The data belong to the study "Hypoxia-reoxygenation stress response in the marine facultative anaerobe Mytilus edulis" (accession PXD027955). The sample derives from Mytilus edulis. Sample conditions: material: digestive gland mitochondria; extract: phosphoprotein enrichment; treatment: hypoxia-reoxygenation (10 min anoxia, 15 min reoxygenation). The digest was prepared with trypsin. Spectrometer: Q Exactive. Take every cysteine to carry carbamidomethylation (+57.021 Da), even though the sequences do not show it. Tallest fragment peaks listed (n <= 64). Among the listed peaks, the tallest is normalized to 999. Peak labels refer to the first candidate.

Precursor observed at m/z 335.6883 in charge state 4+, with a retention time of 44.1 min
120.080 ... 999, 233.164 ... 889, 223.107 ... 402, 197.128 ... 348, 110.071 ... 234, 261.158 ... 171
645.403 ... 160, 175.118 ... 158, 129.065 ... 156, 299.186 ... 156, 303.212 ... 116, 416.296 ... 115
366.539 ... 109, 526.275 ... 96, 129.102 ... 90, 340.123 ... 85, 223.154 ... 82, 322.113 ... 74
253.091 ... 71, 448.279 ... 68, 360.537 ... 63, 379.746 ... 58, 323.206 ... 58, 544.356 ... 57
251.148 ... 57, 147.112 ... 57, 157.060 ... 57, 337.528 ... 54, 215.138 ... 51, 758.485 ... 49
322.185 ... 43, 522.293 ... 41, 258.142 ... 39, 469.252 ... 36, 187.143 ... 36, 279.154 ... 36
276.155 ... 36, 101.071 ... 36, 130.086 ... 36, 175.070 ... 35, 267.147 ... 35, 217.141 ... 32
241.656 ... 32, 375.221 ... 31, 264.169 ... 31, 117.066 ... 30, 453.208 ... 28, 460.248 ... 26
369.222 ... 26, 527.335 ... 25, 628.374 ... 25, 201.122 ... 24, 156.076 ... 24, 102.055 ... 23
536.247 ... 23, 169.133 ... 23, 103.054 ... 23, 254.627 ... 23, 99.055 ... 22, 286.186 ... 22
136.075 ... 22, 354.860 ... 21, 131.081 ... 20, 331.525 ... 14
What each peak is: 110.071 [immonium H], 645.403 [y5], 175.118 [y1], 299.186 [y7^3], 303.212 [y2], 416.296 [y3], 366.539 [y9^3], 340.123 [internal SDH], 322.113 [internal SDH-H2O], 448.279 [y7^2], 379.746 [y6^2], 323.206 [y5^2], 544.356 [y4], 337.528 [y8^3], 215.138 [a2], 758.485 [y6], 101.071 [immonium Q], 264.169 [y4-NH3^2], 453.208 [internal ISDH], 628.374 [y5-NH3], 102.055 [a1], 286.186 [y2-NH3]
Matches:
  EISDHITQLKR - 0.99
Chemical formula: C57H98N18O19 | Mass error: -1.1 ppm | Intensity explained: 29% | Cleavages seen: 9 of 10 | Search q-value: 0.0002 | Residues whose order the peaks leave open: E1-I2